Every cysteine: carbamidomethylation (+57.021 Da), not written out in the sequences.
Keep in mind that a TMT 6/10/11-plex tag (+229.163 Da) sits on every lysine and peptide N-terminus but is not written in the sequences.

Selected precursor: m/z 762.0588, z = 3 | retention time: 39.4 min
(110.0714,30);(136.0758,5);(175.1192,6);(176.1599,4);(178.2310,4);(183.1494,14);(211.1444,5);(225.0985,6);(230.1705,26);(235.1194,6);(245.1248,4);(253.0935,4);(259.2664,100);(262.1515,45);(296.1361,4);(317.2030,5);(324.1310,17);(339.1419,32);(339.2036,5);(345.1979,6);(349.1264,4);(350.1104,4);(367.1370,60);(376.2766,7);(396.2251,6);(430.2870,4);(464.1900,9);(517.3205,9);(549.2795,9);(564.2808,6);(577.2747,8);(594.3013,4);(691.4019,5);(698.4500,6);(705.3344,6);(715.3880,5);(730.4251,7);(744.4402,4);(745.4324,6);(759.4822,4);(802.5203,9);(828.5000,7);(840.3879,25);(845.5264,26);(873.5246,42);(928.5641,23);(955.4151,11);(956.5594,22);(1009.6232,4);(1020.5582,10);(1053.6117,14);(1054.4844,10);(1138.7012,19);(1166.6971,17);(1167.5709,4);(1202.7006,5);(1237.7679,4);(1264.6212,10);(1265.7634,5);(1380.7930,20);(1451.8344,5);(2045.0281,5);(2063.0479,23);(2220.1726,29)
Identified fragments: y(1) = 175.12 | y(2) = 262.15 | y(7) = 840.39 | y(8) = 955.42 | y(9) = 1054.48 | y(10) = 1167.57 | y(11) = 1264.62 | b(1) = 345.20 | b(3) = 759.48 | b(4) = 873.52 | b(5) = 1020.56 | y(2)-NH3 = 245.12 | b(5)-CH4SO = 956.56 | b(6)-CH4SO = 1053.61 | b(7)-CH4SO = 1166.70 | b(8)-CH4SO = 1265.76 | b(9)-CH4SO = 1380.79 | b(10)-CH4SO = 1451.83 | a(1) = 317.20 | a(4) = 845.53 | imm Y = 136.08 | cleaved tag = 230.17
Best match: DKGNM[+15.9949]PLVN[+0.9840]AQTYDSR
Certainty: almost certain
PTMs: oxidation on M5 and deamidation on N9
Molecular formula: C91[13C]8H160N24[15N]2O33S
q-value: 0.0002
From protein: Uncharacterized protein YhbB (yhbB, O31589)
Protein positions: 266-281

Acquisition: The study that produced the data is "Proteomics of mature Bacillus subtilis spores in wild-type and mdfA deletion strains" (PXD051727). The sample analysed here came from Bacillus subtilis PY79. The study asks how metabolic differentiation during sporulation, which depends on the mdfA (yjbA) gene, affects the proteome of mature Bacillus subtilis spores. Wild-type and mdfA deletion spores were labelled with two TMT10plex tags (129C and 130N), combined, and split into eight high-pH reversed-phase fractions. Conditions of this sample: strain: PY79; material: mature spores; extract: high pH reversed-phase peptide fraction; fraction: 3. Protease used: trypsin. The data come from Orbitrap Fusion.